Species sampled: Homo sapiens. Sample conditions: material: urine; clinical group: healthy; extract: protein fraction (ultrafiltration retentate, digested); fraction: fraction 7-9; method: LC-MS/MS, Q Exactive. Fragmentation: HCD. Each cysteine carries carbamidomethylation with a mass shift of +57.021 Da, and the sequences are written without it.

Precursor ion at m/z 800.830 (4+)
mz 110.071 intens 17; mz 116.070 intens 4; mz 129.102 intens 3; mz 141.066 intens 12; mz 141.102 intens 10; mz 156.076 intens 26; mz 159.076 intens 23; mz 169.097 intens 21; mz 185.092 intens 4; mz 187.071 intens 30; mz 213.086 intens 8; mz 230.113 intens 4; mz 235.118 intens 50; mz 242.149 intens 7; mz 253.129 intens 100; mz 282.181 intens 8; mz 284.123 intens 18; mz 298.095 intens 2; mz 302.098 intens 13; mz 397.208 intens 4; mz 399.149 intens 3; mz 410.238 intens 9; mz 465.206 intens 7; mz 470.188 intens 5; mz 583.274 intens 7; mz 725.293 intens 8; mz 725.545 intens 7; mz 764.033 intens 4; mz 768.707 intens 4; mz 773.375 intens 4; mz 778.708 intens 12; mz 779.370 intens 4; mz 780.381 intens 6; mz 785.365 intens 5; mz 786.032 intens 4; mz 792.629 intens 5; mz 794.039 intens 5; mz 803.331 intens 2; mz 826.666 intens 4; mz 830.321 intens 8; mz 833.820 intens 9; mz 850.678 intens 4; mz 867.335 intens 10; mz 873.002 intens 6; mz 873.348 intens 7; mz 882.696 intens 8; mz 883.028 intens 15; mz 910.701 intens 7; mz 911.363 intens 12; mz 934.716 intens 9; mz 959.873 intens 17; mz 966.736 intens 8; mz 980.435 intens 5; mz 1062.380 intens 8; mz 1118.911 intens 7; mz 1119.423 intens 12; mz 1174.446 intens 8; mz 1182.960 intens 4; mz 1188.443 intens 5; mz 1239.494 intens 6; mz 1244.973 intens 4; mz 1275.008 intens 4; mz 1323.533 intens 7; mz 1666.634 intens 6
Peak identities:
y1 +H 156.076
y2 +P 253.129
y4 +PD 465.206
y15^2 911.363
y16^2 +P 959.873
y19^2 +CCH 1188.443
y19^3 792.629
y20^2 +I 1244.973
y20^3 830.321
y21^3 +Q 873.002
y22^3 +L 910.701
y24^3 +PA 966.736
b2 +GE 187.071
b3 +D 302.098
b4 +P 399.149
b5 +A 470.188
b6 +L 583.274
y2-H2O 235.118
a2 159.076
int. PA-CO 141.102
int. PA 169.097
int. DP-CO 185.092
int. DP 213.086
int. LQ 242.149
int. PAL 282.181
int. DPA 284.123
int. CH 298.095
int. DPAL 397.208
int. PALQ 410.238
imm(H) 110.071
Match: GEDPALQICCHPGCTPRPACCHCPDPH with an M+1 precursor, probability 90%
Elemental formula: C128H195N43O42S6 | Calculated mass: 3198.2769 Da | Share of listed intensity explained: 67% | Backbone bonds with an ion: 12 of 26 | Protein: Arylsulfatase A (ARSA, P15289) | Residues: 480-506 | Measured neutral mass: 3199.291 Da (M+1 peak) | Order not fixed by the main ion series: G1-E2, C9-H11, G13-C23, P24-D25